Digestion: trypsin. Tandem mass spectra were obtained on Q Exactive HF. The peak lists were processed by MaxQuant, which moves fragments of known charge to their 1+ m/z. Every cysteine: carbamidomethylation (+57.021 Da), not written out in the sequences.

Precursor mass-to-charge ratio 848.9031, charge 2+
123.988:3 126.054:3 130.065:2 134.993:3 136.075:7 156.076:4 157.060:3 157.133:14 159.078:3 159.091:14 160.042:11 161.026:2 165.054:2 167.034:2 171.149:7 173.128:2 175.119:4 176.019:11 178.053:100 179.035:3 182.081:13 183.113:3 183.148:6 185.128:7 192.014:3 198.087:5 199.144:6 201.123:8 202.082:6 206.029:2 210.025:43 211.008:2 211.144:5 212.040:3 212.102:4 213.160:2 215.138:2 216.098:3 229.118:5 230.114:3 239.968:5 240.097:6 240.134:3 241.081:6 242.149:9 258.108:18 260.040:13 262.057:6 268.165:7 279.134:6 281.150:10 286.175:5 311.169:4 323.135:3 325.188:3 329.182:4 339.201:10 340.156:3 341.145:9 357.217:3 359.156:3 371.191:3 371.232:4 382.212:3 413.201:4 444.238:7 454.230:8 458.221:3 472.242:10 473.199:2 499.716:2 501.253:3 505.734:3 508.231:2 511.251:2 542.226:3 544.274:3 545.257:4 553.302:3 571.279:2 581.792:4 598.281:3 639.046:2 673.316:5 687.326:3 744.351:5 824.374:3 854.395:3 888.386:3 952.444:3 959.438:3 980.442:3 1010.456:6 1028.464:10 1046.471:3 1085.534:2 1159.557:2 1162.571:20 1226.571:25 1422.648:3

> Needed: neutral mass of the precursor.
The calculation (m/z − 1.00728) × 2 returns 1695.792 Da.

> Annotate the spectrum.
157.133 -> a(2)+ | 182.081 -> y(1)+ | 1028.464 -> b(12)-H2O+ | 281.150 -> y(2)+ | 242.149 -> b(3)+ | 136.075 -> imm(Y) | 185.128 -> b(2)+ | 744.351 -> b(9)+ | 673.316 -> b(8)+ | 311.169 -> b(4)-H2O+ | 329.182 -> b(4)+ | 854.395 -> b(10)-H2O+ | 959.438 -> b(11)+ | 1046.471 -> b(12)+ | 598.281 -> b(7)-H2O+ | 382.212 -> b(5)-H2O+ | 1159.557 -> b(13)+

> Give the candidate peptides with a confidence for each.
AIGSASEGAQSSLQEVY (confidence 99%)

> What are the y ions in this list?
y1 and y2.